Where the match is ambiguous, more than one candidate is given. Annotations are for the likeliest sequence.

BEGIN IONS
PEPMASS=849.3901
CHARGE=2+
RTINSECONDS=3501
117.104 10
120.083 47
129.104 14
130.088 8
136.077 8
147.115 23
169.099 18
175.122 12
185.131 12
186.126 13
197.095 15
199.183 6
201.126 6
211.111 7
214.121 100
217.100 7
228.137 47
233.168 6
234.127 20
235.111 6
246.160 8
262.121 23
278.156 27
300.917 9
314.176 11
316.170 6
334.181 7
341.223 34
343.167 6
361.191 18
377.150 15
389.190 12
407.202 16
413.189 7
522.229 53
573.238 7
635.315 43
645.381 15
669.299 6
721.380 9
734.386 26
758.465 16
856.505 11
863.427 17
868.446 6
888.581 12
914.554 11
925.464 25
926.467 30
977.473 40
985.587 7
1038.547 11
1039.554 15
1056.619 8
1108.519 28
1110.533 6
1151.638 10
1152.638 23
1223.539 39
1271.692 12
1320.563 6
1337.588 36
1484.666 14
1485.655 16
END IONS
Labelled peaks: 147.115 (y1 +K), 278.156 (y2 +M), 407.202 (y3 +E), 522.229 (y4 +D), 635.315 (y5 +I), 734.386 (y6 +V), 863.427 (y7 +E), 977.473 (y8 +N), 1108.519 (y9 +M), 1223.539 (y10 +D), 1337.588 (y11 +N), 669.299 (y11++), 1484.666 (y12 +F), 214.121 (b2 +VN), 361.191 (b3 +F), 129.104 (y1-H2O), 130.088 (y1-NH3), 389.190 (y3-H2O), 1320.563 (y11-NH3), 197.095 (b2-NH3), 573.238 (b5-NH3), 186.126 (a2), 234.127 (int(NF-CO)), 262.121 (int(NF)), 343.167 (int(NEV)), 377.150 (int(FND)), 120.083 (immonium F)
Best hit: VNFNDMNEVIDEMK (0.99)
PTMs: none; Bonds covered: 12 of 13; Neutral mass: 1696.766 Da; Order taken from the database: V1-N2

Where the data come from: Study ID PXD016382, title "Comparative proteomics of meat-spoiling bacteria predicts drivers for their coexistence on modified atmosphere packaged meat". Experimental condition: material: bacterial cells; medium: meat simulation medium; time: exponential growth phase. Enzyme used for proteolysis: trypsin. Setup: Q Exactive HF-X, HCD.